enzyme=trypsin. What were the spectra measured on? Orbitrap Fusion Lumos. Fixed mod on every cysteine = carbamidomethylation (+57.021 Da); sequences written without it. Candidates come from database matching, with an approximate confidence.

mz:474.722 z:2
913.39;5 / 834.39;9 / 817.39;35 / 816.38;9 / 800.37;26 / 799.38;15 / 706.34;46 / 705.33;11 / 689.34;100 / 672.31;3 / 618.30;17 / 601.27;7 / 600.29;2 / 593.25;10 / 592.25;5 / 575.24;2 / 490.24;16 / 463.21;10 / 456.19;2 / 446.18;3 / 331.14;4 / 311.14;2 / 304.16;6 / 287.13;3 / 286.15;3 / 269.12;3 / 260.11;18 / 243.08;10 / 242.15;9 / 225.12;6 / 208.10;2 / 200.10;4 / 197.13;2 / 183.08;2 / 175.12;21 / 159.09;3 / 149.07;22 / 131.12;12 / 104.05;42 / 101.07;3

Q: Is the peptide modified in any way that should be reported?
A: No, none to report.

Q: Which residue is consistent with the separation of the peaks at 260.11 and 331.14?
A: Gap: 71.03 | Match: alanine (A) | Residue mass: 71.04

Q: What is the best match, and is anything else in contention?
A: MQAQWER [99%]

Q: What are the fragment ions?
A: 101.07: imm(Q), 104.05: imm(M), 159.09: imm(W), 175.12: y1+, 200.10: int. QA, 243.08: b2-NH3+, 260.11: b2+, 286.15: y2-H2O+, 287.13: y2-NH3+, 304.16: y2+, 331.14: b3+, 490.24: y3+, 600.29: y4-H2O+, 601.27: y4-NH3+, 618.30: y4+, 672.31: y5-NH3+, 689.34: y5+, 799.38: y6-H2O+, 800.37: y6-NH3+, 817.39: y6+